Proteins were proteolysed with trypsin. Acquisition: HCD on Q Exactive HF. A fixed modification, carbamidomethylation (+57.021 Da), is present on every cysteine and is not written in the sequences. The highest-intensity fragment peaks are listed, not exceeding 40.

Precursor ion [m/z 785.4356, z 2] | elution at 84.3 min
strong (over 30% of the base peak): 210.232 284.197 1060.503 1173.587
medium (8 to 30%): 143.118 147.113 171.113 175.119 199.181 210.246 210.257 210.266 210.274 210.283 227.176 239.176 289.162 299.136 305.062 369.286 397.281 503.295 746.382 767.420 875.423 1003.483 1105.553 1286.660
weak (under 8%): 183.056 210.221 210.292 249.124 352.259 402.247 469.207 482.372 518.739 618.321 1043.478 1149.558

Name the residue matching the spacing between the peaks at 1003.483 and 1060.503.
The spacing comes out at 57.020. That corresponds to glycine (G), residue mass 57.021.

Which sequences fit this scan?
1. GILILGQEQDTLGGR	0.99

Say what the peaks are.
143.118 is a2, 171.113 is b2, 175.119 is y1, 199.181 is int. IL-CO, 227.176 is int. IL, 284.197 is b3, 289.162 is y3, 369.286 is a4, 397.281 is b4, 402.247 is y4, 503.295 is y5, 618.321 is y6, 746.382 is y7, 875.423 is y8, 1003.483 is y9, 1043.478 is y10-NH3, 1060.503 is y10, 1173.587 is y11, 1286.660 is y12

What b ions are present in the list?
b2, b3 and b4.

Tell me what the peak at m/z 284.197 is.
m/z 284.197 is assigned as b3, that is, the first 3 residues (GIL), charge 1+.

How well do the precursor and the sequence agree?
Since the calculated m/z is 785.4334, the error works out to +2.8 ppm.

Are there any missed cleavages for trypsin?
No.